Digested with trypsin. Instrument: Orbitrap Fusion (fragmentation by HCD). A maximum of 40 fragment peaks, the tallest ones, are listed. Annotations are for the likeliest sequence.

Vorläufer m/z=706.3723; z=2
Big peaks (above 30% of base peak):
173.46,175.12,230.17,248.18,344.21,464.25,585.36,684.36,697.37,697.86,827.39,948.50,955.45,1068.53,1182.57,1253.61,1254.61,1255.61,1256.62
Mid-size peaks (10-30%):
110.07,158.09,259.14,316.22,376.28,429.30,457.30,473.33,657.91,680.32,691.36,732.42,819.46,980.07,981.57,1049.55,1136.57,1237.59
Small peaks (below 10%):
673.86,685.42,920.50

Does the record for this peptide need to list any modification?
Reportable modification: yes; a TMT 6/10/11-plex tag on the N-terminus.

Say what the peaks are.
y1 = 175.12, y4 = 464.25, y6 = 680.32, y7 = 827.39, y8 = 955.45, y9 = 1068.53, b1 = 344.21, b2 = 457.30, b3 = 585.36, b4 = 732.42, b5 = 819.46, b6 = 948.50, b7 = 1049.55, b8 = 1136.57, y1-NH3 = 158.09, y2-NH3 = 259.14, a1 = 316.22, a2 = 429.30, a6 = 920.50, p-H2O^2+ = 697.37, p-NH3^2+ = 697.86, cleaved tag = 230.17

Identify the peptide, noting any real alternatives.
(+229.16)-NLQFSETSTR
Match probability: 0.99

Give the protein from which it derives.
Leucine-rich repeat and death domain-containing protein 1 (LRRD1, A4D1F6), residues 84 to 93.

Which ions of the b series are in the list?
b1, b2, b3, b4, b5, b6, b7 and b8.